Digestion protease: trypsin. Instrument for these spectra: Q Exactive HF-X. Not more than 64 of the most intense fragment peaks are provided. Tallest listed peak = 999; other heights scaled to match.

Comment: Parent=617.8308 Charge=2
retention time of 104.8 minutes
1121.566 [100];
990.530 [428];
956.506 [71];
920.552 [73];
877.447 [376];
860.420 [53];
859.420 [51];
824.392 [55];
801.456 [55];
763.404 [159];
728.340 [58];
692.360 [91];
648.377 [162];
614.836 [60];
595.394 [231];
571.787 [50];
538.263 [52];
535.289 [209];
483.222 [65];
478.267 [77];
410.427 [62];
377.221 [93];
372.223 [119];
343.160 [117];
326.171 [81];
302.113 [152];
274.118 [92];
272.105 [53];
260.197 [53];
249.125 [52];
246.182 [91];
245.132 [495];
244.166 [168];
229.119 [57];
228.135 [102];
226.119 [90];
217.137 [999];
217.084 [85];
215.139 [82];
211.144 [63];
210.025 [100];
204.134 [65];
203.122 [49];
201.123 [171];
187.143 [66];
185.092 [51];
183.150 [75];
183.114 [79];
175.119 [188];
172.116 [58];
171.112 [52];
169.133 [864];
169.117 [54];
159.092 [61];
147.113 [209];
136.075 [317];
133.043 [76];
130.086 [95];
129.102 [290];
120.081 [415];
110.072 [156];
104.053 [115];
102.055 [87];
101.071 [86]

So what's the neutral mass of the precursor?
1233.647 Da, the result of (m/z minus 1.00728) times 2.

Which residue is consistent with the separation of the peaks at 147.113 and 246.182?
With a residue mass of 99.068, valine (V) matches the gap of 99.069.

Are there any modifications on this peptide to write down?
No modification to report.

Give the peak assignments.
a2: 217.137
b2: 245.132
y9: 990.530
y8: 877.447
y1-H2O: 129.102
y1: 147.113
y5: 535.289
y6: 648.377
y7: 763.404
internal IND: 343.160
M immonium: 104.053
y10: 1121.566
y1-NH3: 130.086
y3: 377.221
y2: 246.182
y4: 478.267
y8-NH3: 860.420

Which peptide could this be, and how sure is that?
* LMINDLGTMVK [99%]

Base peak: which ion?
Ion: a2. m/z: 217.137. Corresponds to the first 2 residues (LM), charge 1+, minus CO.

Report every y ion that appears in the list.
y1, y2, y3, y4, y5, y6, y7, y8, y9 and y10.